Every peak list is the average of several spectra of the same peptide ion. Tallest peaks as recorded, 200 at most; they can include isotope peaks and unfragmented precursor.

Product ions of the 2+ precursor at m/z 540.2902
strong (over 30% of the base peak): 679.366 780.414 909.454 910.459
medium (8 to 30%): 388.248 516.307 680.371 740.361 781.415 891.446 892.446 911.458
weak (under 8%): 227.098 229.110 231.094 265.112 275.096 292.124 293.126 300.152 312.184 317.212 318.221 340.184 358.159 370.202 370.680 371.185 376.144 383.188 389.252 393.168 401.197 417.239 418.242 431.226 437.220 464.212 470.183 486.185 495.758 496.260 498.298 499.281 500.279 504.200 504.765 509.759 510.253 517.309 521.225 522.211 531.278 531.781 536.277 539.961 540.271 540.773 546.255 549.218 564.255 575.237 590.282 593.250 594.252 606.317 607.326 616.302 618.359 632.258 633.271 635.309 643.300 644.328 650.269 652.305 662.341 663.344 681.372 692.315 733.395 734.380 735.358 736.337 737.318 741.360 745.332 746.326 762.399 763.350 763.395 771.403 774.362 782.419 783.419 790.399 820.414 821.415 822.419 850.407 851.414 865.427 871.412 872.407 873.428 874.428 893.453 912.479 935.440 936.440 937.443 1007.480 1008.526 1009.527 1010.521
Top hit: AVETYQAGLK (confident, 99%)
Elemental formula: C48H78N12O16
Intensity explained: 74%
Bond coverage: 7 of 9
Explained peaks: {"909.454": "y8", "780.414": "y7", "910.459": "y8 M+1", "679.366": "y6", "781.415": "y7 M+1", "891.446": "y8-H2O", "516.307": "y5", "911.458": "y8 M+2", "388.248": "y4", "892.446": "y8-H2O M+1", "680.371": "y6 M+1", "317.212": "y3", "782.419": "y7 M+2", "499.281": "y5-NH3", "517.309": "y5 M+1", "495.758": "y9-H2O++", "763.350": "b7", "300.152": "b3", "893.453": "y8-H2O M+2", "340.184": "y6++", "389.252": "y4 M+1", "763.395": "y7-NH3", "531.278": "precursor-H2O++", "762.399": "y7-H2O", "735.358": "a7", "1008.526": "y9", "500.279": "y5-NH3 M+1", "383.188": "b4-H2O", "393.168": "internal TYQ", "522.211": "internal ETYQ", "546.255": "b5-H2O", "681.372": "y6 M+2", "401.197": "b4", "292.124": "internal YQ", "496.260": "y9-H2O++ M+1", "662.341": "y6-NH3", "231.094": "internal ET", "229.110": "internal VE", "663.344": "y6-NH3 M+1", "746.326": "b7-NH3", "370.202": "internal QAGL", "745.332": "b7-H2O", "692.315": "b6", "1009.527": "y9 M+1", "783.419": "y7 M+3", "265.112": "internal TY", "531.781": "precursor-H2O++ M+1", "504.765": "y9++", "564.255": "b5", "1010.521": "y9 M+2", "464.212": "internal TYQA", "318.221": "y3 M+1"}

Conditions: Species of origin: Zea mays. Fragmentation type: CID.